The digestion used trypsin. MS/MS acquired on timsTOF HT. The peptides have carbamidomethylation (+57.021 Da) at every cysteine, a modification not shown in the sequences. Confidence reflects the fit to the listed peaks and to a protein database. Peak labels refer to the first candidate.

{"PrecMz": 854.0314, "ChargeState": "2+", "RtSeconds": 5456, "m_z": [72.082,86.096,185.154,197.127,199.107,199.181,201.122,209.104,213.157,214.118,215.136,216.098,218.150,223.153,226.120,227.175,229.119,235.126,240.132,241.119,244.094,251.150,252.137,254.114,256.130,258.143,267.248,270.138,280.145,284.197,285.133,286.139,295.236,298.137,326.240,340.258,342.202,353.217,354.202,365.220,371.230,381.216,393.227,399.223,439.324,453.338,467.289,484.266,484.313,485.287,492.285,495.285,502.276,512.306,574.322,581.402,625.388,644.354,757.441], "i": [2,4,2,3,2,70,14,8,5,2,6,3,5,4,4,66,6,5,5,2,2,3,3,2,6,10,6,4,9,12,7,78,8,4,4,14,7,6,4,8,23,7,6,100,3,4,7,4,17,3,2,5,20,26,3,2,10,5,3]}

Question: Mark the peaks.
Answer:
  218.150 y2
  365.220 y3
  502.276 y4
  644.354 y6
  757.441 y7
  227.175 b2
  284.197 b3
  399.223 b4
  512.306 b5
  625.388 b6
  201.122 y2-NH3
  484.266 y4-H2O
  381.216 b4-H2O
  199.181 a2
  371.230 a4
  484.313 a5
  209.104 internal AH
  229.119 internal DI
  285.133 internal HF
  286.139 internal LGD
  340.258 internal ILI
  342.202 internal DIL
  393.227 internal LAAH
  439.324 internal LIIV
  72.082 immonium V
  86.096 immonium L/I

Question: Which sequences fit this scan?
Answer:
#1 LLGDILIIVLAAHFAK, secure

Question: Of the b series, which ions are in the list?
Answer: b2, b3, b4, b5 and b6.

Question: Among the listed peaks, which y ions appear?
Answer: y2, y3, y4, y6 and y7.

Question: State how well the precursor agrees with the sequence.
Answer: The error is -0.7 ppm, given a calculated m/z of 854.0320.

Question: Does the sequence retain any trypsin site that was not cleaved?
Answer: Zero missed sites.